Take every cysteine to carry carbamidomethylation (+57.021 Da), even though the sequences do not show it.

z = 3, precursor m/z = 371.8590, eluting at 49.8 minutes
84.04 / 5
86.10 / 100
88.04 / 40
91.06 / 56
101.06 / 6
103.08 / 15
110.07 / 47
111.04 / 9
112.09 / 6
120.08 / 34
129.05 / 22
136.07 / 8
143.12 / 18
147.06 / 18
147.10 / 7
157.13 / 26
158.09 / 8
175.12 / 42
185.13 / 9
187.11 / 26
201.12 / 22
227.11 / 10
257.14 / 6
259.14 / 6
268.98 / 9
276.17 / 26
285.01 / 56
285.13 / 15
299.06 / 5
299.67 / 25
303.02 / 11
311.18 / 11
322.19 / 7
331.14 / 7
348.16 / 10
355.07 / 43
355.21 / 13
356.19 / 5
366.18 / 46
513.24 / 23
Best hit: DIHFLDPTR, probability 99%
From protein: Elongation factor 4 (lepA, A0A0K2GGF0); Species: Nitrospira moscoviensis; Measured neutral mass: 1112.555 Da
Fragment matches:
- 86.10: immonium L/I
- 88.04: a1
- 110.07: immonium H
- 112.09: immonium R-NH3
- 120.08: immonium F
- 158.09: y1-NH3
- 175.12: y1
- 187.11: y3++
- 201.12: a2
- 257.14: internal HF-CO
- 259.14: y2-NH3
- 276.17: y2
- 285.13: internal HF
- 348.16: b3-H2O
- 355.21: y3-H2O
- 356.19: y3-NH3
- 366.18: b3
- 513.24: b4

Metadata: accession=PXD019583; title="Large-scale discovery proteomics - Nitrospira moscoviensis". The sample was taken from Nitrospira moscoviensis. Sample details: run type: fraction series; strain: M-1; genome: NZ_CP011801.1; material: cells; medium: NOB mineral salts medium with nitrite; setting: membrane bioreactor, steady state; extract: soluble protein fraction, high pH reversed-phase fractionated; fraction: high pH fraction 4. Digested with trypsin. Measured on Q Exactive.